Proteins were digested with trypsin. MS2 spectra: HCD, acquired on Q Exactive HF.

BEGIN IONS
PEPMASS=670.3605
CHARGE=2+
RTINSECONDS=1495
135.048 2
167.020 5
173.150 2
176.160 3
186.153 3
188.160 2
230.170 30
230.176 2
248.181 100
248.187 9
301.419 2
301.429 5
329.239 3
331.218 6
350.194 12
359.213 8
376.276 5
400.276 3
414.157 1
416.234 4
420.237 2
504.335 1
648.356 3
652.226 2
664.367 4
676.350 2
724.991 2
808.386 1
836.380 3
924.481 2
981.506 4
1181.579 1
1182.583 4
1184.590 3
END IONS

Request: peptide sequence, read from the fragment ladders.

Charge 2+ and m/z 670.3605 put the neutral mass of the precursor at 1338.706 Da.

We read the y series from the C-terminus, starting from water plus a proton (19.018):
y1 376.276: +357.258 = K(+229.16)
y2 504.335: +128.059 = Q
y3 664.367: +160.032 = C(+57.02)
y5 924.481: +260.114 = a mass that would fit L/I + M(+15.99), or P + Y
y6 981.506: +57.025 = G
Delta (MH+ - last y): 358.21 = E with the terminal +229.16

The b ions, taken from the N-terminus, build up from a proton (1.007):
b1 359.213: +358.206 = E with the terminal +229.16
b2 416.234: +57.021 = G
b4 676.350: +260.116 = a mass that would fit L/I + M(+15.99), or P + Y
b5 836.380: +160.030 = C(+57.02)
The last b ion falls 485.32 short of MH+ minus water, which corresponds to a mass that would fit K(+229.16) + Q

What the steps support is [TMT6plex]-EG<260.116>C[Carbamidomethyl]QK[TMT6plex]; they leave the rest open.

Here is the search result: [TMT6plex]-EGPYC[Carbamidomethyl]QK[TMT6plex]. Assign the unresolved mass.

- PY: calculated 260.116, observed 260.116
Peptide mass: 1338.701 Da (calculated).

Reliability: confident, 99%
Assignments: 230.170 = intact tag; 331.218 = a1; 359.213 = b1; 376.276 = y1; 416.234 = b2; 504.335 = y2; 648.356 = a4; 664.367 = y3; 676.350 = b4; 808.386 = a5; 836.380 = b5; 924.481 = y5; 981.506 = y6